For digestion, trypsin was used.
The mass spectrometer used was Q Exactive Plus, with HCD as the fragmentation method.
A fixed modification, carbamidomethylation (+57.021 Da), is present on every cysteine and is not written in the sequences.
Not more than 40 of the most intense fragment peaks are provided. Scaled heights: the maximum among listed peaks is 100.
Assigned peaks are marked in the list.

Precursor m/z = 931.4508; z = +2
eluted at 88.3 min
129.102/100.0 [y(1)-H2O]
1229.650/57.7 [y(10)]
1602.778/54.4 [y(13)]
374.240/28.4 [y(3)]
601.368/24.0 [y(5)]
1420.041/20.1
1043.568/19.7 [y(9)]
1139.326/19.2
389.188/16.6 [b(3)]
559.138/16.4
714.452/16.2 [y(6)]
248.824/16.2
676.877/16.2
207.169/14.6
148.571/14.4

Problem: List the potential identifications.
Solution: MKEDEWDDVININLK
Estimated probability: 0.99

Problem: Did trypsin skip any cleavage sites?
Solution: 1 altogether: after K2.

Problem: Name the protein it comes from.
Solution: 3-oxoacyl-[acyl-carrier-protein] reductase FabG (fabG, P51831, Bacillus subtilis), residues 101 to 115.

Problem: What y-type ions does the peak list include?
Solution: y3, y5, y6, y9, y10 and y13.